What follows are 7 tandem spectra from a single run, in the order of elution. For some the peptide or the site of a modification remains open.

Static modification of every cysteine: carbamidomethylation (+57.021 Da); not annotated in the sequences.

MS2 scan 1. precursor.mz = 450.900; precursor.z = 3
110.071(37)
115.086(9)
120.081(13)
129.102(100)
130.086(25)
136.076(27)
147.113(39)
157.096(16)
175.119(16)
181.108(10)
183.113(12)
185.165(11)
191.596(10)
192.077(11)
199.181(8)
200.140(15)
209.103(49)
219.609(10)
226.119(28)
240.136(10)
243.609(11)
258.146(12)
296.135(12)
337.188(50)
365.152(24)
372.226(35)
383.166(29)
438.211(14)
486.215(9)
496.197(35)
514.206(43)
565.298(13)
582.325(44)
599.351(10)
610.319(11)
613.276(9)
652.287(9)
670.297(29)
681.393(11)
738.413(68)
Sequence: none found

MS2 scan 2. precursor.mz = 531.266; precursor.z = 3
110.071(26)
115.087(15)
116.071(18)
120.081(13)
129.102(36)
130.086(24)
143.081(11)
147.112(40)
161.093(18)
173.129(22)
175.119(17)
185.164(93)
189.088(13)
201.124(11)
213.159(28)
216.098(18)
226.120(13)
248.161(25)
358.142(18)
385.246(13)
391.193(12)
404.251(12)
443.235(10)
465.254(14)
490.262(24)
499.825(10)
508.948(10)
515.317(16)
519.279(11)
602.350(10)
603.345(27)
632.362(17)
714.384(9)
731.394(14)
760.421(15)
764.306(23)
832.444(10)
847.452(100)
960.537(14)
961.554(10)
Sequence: STSIDTGPTESPASLK picked at isotope +1
Confidence in the match: 0.90
Matched peaks:
110.071(26) n/a
115.087(15) n/a
116.071(18) n/a
120.081(13) n/a
129.102(36) y1-H2O+
130.086(24) y1-NH3+
143.081(11) n/a
147.112(40) y1+
161.093(18) a2+
173.129(22) n/a
175.119(17) n/a
185.164(93) n/a
189.088(13) b2+
201.124(11) y4-NH3++
213.159(28) n/a
216.098(18) n/a
226.120(13) n/a
248.161(25) n/a
358.142(18) n/a
385.246(13) n/a
391.193(12) n/a
404.251(12) n/a
443.235(10) n/a
465.254(14) y9++
490.262(24) n/a
499.825(10) n/a
508.948(10) n/a
515.317(16) y5+
519.279(11) n/a
602.350(10) y6+
603.345(27) n/a
632.362(17) n/a
714.384(9) n/a
731.394(14) y7+
760.421(15) n/a
764.306(23) n/a
832.444(10) y8+
847.452(100) n/a
960.537(14) n/a
961.554(10) n/a

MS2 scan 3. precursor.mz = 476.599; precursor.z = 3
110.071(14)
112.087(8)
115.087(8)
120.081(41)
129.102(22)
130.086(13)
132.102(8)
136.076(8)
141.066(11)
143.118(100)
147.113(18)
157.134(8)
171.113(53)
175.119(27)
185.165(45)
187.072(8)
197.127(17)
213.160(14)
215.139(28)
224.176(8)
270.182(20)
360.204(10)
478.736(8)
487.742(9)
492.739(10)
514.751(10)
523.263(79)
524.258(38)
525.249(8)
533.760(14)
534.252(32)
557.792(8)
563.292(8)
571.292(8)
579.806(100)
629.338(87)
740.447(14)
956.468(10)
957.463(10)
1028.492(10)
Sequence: GIVIAT(-h2o)GDRTVMGR
Confidence in the match: 0.60
Other candidates: GIVIATGD(-h2o)RTVMGR (confidence 0.25)
These differ only in where the modification sits.
Matched peaks (best match):
110.071(14) n/a
112.087(8) immonium R-NH3
115.087(8) n/a
120.081(41) n/a
129.102(22) n/a
130.086(13) n/a
132.102(8) n/a
136.076(8) n/a
141.066(11) internal T(-h2o)G
143.118(100) a2+
147.113(18) n/a
157.134(8) n/a
171.113(53) b2+
175.119(27) y1+
185.165(45) internal IV-CO
187.072(8) n/a
197.127(17) n/a
213.160(14) internal IV
215.139(28) n/a
224.176(8) n/a
270.182(20) b3+
360.204(10) y6++
478.736(8) y9-H2O++
487.742(9) y9++
492.739(10) n/a
514.751(10) y10-NH3++
523.263(79) y10++
524.258(38) n/a
525.249(8) n/a
533.760(14) n/a
534.252(32) n/a
557.792(8) n/a
563.292(8) y5+
571.292(8) y11-NH3++
579.806(100) y11++
629.338(87) y12++
740.447(14) n/a
956.468(10) y9-H2O+
957.463(10) y9-NH3+
1028.492(10) y10-NH3+

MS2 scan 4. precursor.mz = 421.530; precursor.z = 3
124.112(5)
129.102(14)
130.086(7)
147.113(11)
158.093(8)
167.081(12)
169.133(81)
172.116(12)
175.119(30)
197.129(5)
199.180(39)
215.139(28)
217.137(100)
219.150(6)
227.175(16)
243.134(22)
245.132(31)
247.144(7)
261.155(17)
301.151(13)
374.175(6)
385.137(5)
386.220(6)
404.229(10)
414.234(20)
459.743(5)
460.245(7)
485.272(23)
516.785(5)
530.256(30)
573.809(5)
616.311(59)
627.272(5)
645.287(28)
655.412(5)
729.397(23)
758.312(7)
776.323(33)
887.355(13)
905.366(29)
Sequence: LMIEMDGT(-h2o)ENK
Confidence in the match: 0.60
Other candidates: LMIEMDGTE(-h2o)NK (confidence 0.25)
These differ only in where the modification sits.
Matched peaks (best match):
124.112(5) n/a
129.102(14) y1-H2O+
130.086(7) y1-NH3+
147.113(11) y1+
158.093(8) n/a
167.081(12) n/a
169.133(81) n/a
172.116(12) n/a
175.119(30) n/a
197.129(5) n/a
199.180(39) n/a
215.139(28) n/a
217.137(100) a2+
219.150(6) n/a
227.175(16) n/a
243.134(22) n/a
245.132(31) b2+
247.144(7) n/a
261.155(17) y2+
301.151(13) n/a
374.175(6) internal MIE
385.137(5) internal DGT(-h2o)E
386.220(6) n/a
404.229(10) n/a
414.234(20) n/a
459.743(5) n/a
460.245(7) n/a
485.272(23) n/a
516.785(5) n/a
530.256(30) y5+
573.809(5) n/a
616.311(59) n/a
627.272(5) y6-H2O+
645.287(28) y6+
655.412(5) n/a
729.397(23) n/a
758.312(7) y7-H2O+
776.323(33) y7+
887.355(13) y8-H2O+
905.366(29) y8+

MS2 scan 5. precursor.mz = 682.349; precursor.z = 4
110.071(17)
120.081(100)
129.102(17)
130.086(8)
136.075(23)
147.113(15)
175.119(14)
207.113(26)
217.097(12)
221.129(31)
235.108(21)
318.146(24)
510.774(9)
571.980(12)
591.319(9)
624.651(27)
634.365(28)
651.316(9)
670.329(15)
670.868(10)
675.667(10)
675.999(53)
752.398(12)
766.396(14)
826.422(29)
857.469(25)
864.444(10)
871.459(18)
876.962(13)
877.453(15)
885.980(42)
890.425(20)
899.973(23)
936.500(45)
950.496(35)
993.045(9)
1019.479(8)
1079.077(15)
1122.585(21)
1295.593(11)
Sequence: FSTFSGS(fo)ITGPLYTHRQPSVTISSK
Confidence in the match: 0.30
Other candidates: FSTFS(fo)GSITGPLYTHRQPSVTISSK (confidence 0.05)
These differ only in where the modification sits.
Matched peaks (best match):
110.071(17) immonium H
120.081(100) immonium F
129.102(17) y1-H2O+
130.086(8) y1-NH3+
136.075(23) immonium Y
147.113(15) y1+
175.119(14) n/a
207.113(26) a2+
217.097(12) b2-H2O+
221.129(31) n/a
235.108(21) b2+
318.146(24) b3-H2O+
510.774(9) n/a
571.980(12) y15+++
591.319(9) n/a
624.651(27) n/a
634.365(28) n/a
651.316(9) n/a
670.329(15) n/a
670.868(10) y12++
675.667(10) n/a
675.999(53) n/a
752.398(12) y13++
766.396(14) n/a
826.422(29) n/a
857.469(25) y15++
864.444(10) n/a
871.459(18) n/a
876.962(13) n/a
877.453(15) n/a
885.980(42) y16++
890.425(20) n/a
899.973(23) n/a
936.500(45) y17++
950.496(35) n/a
993.045(9) y18++
1019.479(8) n/a
1079.077(15) y20++
1122.585(21) y21++
1295.593(11) n/a

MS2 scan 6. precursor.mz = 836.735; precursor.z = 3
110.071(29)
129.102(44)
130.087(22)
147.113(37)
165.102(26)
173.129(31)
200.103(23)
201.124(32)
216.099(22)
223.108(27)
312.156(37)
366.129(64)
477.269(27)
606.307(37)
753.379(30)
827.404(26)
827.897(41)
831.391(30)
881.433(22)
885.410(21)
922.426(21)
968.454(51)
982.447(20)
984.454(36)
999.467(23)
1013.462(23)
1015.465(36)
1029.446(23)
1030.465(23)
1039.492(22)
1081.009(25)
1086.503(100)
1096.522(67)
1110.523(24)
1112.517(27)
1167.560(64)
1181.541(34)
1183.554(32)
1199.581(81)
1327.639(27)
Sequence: LSELDDRADALQAGAS(fo)QFESSAAK
Confidence in the match: 0.20
Other candidates: LSELDDRADALQAGASQFES(fo)SAAK (confidence 0.10); LSELDDRADALQAGASQFESS(fo)AAK (confidence 0.10)
These differ only in where the modification sits.
Matched peaks (best match):
110.071(29) n/a
129.102(44) y1-H2O+
130.087(22) y1-NH3+
147.113(37) y1+
165.102(26) n/a
173.129(31) a2+
200.103(23) internal QA
201.124(32) b2+
216.099(22) n/a
223.108(27) n/a
312.156(37) b3-H2O+
366.129(64) n/a
477.269(27) n/a
606.307(37) n/a
753.379(30) n/a
827.404(26) n/a
827.897(41) n/a
831.391(30) y17-H2O++
881.433(22) n/a
885.410(21) b17++
922.426(21) n/a
968.454(51) n/a
982.447(20) y9+
984.454(36) n/a
999.467(23) n/a
1013.462(23) n/a
1015.465(36) b9+
1029.446(23) n/a
1030.465(23) n/a
1039.492(22) n/a
1081.009(25) y21-H2O++
1086.503(100) b10+
1096.522(67) n/a
1110.523(24) y11+
1112.517(27) n/a
1167.560(64) n/a
1181.541(34) y12+
1183.554(32) n/a
1199.581(81) b11+
1327.639(27) b12+

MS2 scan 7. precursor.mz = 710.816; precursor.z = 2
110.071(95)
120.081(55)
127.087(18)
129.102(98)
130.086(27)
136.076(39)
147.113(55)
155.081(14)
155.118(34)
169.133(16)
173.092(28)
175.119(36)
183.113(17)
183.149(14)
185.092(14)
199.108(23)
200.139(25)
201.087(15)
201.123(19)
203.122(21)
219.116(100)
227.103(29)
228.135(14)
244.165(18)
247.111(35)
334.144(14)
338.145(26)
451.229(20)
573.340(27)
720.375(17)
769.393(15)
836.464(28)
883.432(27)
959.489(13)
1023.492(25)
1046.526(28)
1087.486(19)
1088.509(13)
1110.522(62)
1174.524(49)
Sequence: M(ox)VSGMYM(diox)GELVR
Confidence in the match: 0.20
Other candidates: M(ox)VSGM(diox)YMGELVR (confidence 0.20)
These differ only in where the modification sits.
Matched peaks (best match):
110.071(95) n/a
120.081(55) n/a
127.087(18) n/a
129.102(98) n/a
130.086(27) n/a
136.076(39) immonium Y
147.113(55) n/a
155.081(14) n/a
155.118(34) n/a
169.133(16) n/a
173.092(28) n/a
175.119(36) y1+
183.113(17) b2-CH4SO+
183.149(14) n/a
185.092(14) n/a
199.108(23) n/a
200.139(25) n/a
201.087(15) n/a
201.123(19) n/a
203.122(21) n/a
219.116(100) a2+
227.103(29) n/a
228.135(14) n/a
244.165(18) n/a
247.111(35) b2+
334.144(14) b3+
338.145(26) n/a
451.229(20) n/a
573.340(27) y5+
720.375(17) n/a
769.393(15) n/a
836.464(28) n/a
883.432(27) n/a
959.489(13) n/a
1023.492(25) n/a
1046.526(28) n/a
1087.486(19) y9+
1088.509(13) n/a
1110.522(62) n/a
1174.524(49) y10+

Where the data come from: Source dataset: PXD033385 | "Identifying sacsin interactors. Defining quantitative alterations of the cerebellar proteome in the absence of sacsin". Species in the dataset: Homo sapiens and Mus musculus. The peptides come from proteins digested with trypsin. Fragmentation type: HCD.